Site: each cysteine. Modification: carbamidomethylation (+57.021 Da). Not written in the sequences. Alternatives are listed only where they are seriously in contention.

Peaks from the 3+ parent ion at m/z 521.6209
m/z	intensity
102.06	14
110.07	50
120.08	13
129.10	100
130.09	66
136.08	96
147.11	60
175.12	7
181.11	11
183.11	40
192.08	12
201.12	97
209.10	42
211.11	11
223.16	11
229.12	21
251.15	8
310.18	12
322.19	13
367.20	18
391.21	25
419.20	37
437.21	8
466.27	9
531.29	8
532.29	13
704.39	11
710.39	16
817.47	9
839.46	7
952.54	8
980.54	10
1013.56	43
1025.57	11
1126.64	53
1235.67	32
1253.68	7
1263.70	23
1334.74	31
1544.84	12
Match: EVAHIFRPFVGYK
Confidence: high
Modifications: none; Elemental formula: C76H111N19O17; Calculated monoisotopic mass: 1561.8405 Da; Error: +0.2 ppm; Stretches of unproven order: E1-V2, F6-R7, P8-F9
Fragment annotation:
- y1, 147.11
- y2, 310.18
- y3, 367.20
- y4, 466.27
- y6, 710.39
- y8, 1013.56
- y9, 1126.64
- y10, 1263.70
- y11, 1334.74
- b2, 229.12
- b4, 437.21
- b11, 1253.68
- y1-H2O, 129.10
- y1-NH3, 130.09
- b2-H2O, 211.11
- b4-H2O, 419.20
- b5-H2O, 532.29
- b11-H2O, 1235.67
- a1, 102.06
- a2, 201.12
- internal AH-CO, 181.11
- internal AH, 209.10
- internal HI-CO, 223.16
- internal HI, 251.15
- internal AHI, 322.19
- imm. H, 110.07
- imm. F, 120.08
- imm. Y, 136.08

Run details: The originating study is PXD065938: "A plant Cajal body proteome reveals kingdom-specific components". Sample: Nicotiana benthamiana. Sample conditions: material: leaf; extract: streptavidin-enriched biotinylated proteins; treatment: biotin labelling; method: Q Exactive HF, top7; pooled peak list. Digestion was done with trypsin. The peak lists were processed by MaxQuant, which moves fragments of known charge to their 1+ m/z.